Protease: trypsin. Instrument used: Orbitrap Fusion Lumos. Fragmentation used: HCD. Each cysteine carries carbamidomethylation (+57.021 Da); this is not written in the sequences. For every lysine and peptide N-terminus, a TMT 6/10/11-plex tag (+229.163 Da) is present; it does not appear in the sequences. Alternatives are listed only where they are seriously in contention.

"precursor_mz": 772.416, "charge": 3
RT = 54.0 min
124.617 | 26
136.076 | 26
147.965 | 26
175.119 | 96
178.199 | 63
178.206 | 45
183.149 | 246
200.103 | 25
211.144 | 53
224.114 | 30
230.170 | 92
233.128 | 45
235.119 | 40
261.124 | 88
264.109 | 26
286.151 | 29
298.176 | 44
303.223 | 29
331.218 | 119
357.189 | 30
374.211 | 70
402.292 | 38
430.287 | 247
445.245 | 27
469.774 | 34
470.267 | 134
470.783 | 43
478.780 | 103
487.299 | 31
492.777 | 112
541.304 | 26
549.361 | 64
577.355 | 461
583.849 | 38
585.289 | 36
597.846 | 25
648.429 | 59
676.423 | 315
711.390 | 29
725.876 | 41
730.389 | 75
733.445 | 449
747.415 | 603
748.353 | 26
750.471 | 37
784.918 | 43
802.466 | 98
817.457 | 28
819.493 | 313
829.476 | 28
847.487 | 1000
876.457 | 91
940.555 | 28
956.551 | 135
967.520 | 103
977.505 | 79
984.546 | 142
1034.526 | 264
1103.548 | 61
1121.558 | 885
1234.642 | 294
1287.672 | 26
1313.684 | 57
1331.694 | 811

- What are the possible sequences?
  TVFVGNHPISGTEPYIAQR
ID confidence: very strong

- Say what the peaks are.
  136.076	immonium Y
175.119	y(1)
183.149	internal PI-CO
200.103	internal AQ
211.144	internal PI
230.170	cleaved tag
233.128	internal PY-CO
235.119	internal HP
261.124	internal PY
286.151	y(2)-NH3
298.176	internal PIS
303.223	a(1)
331.218	b(1)
357.189	y(3)-NH3
374.211	y(3)
402.292	a(2)
430.287	b(2)
445.245	internal PYIA
470.267	y(4)-NH3
487.299	y(4)
492.777	b(7)++
541.304	b(8)++
549.361	a(3)
577.355	b(3)
585.289	internal PISGTE
597.846	b(9)++
648.429	a(4)
676.423	b(4)
711.390	b(12)-H2O++
725.876	y(13)-H2O++
730.389	y(6)-NH3
733.445	b(5)
747.415	y(6)
784.918	b(13)++
819.493	a(6)
829.476	b(6)-H2O
847.487	b(6)
876.457	y(7)
956.551	a(7)
967.520	b(7)-NH3
977.505	y(8)
984.546	b(7)
1034.526	y(9)
1103.548	y(10)-H2O
1121.558	y(10)
1234.642	y(11)
1313.684	y(12)-H2O
1331.694	y(12)

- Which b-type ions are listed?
  b1, b2, b3, b4, b5, b6, b7, b8, b9 and b13.